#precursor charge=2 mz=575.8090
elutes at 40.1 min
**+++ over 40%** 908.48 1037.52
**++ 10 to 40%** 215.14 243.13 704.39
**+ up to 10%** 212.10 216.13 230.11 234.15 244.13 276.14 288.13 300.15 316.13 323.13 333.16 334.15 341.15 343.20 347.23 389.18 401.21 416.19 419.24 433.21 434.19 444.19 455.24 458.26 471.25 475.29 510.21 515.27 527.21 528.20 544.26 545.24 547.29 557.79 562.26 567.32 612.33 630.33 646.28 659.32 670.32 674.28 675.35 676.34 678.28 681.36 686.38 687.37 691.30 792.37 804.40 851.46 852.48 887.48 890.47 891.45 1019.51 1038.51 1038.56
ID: IEGFQTQISK
Match probability: 99%
Explained intensity: 76% | Bond coverage: 7 of 9 | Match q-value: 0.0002
Fragment annotation: 212.10 [QT-H2O internal]; 215.14 [a2]; 216.13 [y2-H2O]; 230.11 [QT internal]; 234.15 [y2]; 243.13 [b2]; 300.15 [b3]; 333.16 [GFQ internal]; 343.20 [TQI internal]; 347.23 [y3]; 458.26 [y4-NH3]; 471.25 [QTQI internal]; 475.29 [y4]; 686.38 [y6-H2O]; 687.37 [y6-NH3]; 704.39 [y6]; 804.40 [b7]; 851.46 [y7]; 890.47 [y8-H2O]; 891.45 [y8-NH3]; 908.48 [y8]; 1019.51 [y9-H2O]; 1037.52 [y9]

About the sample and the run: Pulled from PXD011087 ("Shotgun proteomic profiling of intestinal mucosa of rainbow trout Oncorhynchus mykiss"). Sample organism: Oncorhynchus mykiss. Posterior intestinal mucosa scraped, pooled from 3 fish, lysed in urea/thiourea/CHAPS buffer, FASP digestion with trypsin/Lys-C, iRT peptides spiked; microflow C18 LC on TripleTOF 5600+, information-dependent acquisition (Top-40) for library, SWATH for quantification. Conditions of this sample: material: posterior intestinal mucosa; treatment: Yersinia ruckeri biotype 2 (A7959-11) bath exposure; time: 3 days post exposure; extract: FASP tryptic digest. Enzyme: trypsin. The instrument used was TripleTOF 5600.